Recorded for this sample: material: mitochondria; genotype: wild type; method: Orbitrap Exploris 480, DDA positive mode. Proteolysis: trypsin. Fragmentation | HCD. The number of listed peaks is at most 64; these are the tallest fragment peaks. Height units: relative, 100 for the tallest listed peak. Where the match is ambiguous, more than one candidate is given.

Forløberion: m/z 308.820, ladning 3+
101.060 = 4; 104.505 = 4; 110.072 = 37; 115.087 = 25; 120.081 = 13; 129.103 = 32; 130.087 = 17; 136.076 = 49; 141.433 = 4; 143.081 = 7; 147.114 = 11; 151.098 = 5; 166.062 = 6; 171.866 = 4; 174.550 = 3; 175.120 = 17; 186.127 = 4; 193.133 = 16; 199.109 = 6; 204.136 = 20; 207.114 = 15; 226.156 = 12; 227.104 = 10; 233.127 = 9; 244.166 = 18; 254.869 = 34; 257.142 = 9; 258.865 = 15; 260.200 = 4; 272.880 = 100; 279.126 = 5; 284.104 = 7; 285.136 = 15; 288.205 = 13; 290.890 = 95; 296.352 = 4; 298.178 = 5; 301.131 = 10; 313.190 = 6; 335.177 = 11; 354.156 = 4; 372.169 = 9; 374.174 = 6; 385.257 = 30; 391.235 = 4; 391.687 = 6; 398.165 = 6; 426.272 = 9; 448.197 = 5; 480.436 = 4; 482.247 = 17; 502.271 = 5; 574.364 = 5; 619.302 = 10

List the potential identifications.
1. AAYHFMGK | 99%

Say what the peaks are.
110.072 is imm H | 115.087 is a2 | 120.081 is imm F | 129.103 is y1-H2O | 130.087 is y1-NH3 | 136.076 is imm Y | 143.081 is b2 | 147.114 is y1 | 186.127 is y2-H2O | 204.136 is y2 | 335.177 is y3 | 372.169 is int(AYH) | 391.687 is y6++ | 482.247 is y4 | 619.302 is y5

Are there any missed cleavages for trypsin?
No missed sites.

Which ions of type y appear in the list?
y1, y2, y3, y4, y5 and y6.

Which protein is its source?
ATP synthase subunit K, mitochondrial (ATP19, P81451), residues 3 to 10.